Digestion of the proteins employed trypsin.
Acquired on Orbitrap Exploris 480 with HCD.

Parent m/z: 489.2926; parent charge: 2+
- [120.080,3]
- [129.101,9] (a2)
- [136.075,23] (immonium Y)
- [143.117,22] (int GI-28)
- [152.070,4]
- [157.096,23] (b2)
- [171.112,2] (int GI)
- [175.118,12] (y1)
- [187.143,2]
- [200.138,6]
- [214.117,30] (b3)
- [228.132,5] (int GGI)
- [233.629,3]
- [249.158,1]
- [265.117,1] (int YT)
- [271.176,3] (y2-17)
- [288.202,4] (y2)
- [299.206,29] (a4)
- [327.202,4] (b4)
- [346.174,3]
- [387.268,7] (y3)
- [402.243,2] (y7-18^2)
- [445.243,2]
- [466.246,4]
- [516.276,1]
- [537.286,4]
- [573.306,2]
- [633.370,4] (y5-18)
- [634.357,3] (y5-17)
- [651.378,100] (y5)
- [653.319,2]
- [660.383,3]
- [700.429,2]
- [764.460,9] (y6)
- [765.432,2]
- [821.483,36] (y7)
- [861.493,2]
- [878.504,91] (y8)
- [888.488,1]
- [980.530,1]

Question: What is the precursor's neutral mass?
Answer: 976.571 Da, calculated as (m/z − 1.00728) × 2.

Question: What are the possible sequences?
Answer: VGGIYTVLR
Match confidence: secure, 99%
Alternatives: -